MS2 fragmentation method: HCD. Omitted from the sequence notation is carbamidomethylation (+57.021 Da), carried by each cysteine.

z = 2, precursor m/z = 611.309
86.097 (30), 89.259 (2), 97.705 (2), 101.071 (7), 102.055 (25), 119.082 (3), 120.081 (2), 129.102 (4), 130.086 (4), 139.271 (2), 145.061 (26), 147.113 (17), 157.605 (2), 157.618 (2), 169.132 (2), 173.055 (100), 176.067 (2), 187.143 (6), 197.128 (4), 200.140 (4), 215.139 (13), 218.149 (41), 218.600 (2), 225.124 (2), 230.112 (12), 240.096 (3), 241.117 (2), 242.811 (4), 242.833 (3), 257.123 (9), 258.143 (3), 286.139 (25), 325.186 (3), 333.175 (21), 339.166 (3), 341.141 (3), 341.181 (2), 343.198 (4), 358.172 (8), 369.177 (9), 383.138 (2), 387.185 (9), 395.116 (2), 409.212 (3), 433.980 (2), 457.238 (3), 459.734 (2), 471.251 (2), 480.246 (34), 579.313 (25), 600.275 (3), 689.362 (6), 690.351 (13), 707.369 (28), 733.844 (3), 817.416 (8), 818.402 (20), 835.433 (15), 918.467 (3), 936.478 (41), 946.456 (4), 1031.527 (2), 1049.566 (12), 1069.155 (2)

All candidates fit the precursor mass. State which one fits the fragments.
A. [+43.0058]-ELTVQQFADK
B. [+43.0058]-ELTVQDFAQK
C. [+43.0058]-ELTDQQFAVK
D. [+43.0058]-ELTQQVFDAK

The answer is D.

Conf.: 0.99
Fragment assignments: immonium L/I 86.097; immonium Q 101.071; immonium E 102.055; immonium F 120.081; y1-H2O 129.102; y1-NH3 130.086; a1 145.061; y1 147.113; b1 173.055; int(LT-CO) 187.143; int(LT-H2O) 197.128; y2-H2O 200.140; int(LT) 215.139; y2 218.149; int(TQ) 230.112; int(QQ) 257.123; a2 258.143; b2 286.139; int(LTQ-H2O) 325.186; y3 333.175; int(LTQ) 343.198; int(TQQ) 358.172; b3-H2O 369.177; b3 387.185; y7-H2O^2+ 409.212; int(TQQV) 457.238; y8-H2O^2+ 459.734; y4 480.246; y5 579.313; y6-H2O 689.362; y6-NH3 690.351; y6 707.369; y7-H2O 817.416; y7-NH3 818.402; y7 835.433; y8-H2O 918.467; y8 936.478; y9 1049.566